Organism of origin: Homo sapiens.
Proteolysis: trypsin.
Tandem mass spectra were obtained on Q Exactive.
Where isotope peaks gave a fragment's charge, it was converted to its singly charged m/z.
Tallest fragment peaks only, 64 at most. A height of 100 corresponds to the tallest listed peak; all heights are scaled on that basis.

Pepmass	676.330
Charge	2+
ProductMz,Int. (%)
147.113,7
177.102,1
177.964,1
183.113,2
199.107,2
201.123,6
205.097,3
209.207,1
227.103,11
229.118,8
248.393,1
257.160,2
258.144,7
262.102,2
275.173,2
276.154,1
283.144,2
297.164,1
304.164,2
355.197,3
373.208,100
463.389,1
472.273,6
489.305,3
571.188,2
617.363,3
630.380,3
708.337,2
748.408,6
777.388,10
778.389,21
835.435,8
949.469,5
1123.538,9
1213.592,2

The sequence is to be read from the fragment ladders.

A neutral mass of 1350.645 Da follows from the precursor at m/z 676.330 with charge 2+.

y series (read from the C-terminus; start 19.018, water plus a proton):
y1 147.113: +128.095 = K
y2 275.173: +128.060 = Q
y4 489.305: +214.132 = possibly L/I + T (order not shown)
y5 617.363: +128.058 = Q
y6 748.408: +131.045 = M
y7 835.435: +87.027 = S
y8 949.469: +114.034 = N
y10 1123.538: +174.069 = perhaps S + S
Gap from the last y ion to MH+: 228.11 = possibly D + L/I, or E + V (order not shown)

The steps fix (228.11 Da)(174.069 Da)NSMQ(214.132 Da)QK, where a mass stands for residues that they leave open.

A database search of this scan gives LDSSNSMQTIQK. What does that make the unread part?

LD weighs 228.111, for the gap of 228.11.
SS weighs 174.064, for the gap of 174.069.
TI weighs 214.132, for the gap of 214.132.
The whole peptide comes to 1350.645 Da, against 1350.645 measured.

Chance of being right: 99%
Fragment matches:
147.113: y1
201.123: a2
229.118: b2
257.160: y2-H2O
258.144: y2-NH3
275.173: y2
472.273: y4-NH3
489.305: y4
617.363: y5
748.408: y6
835.435: y7
949.469: y8
1123.538: y10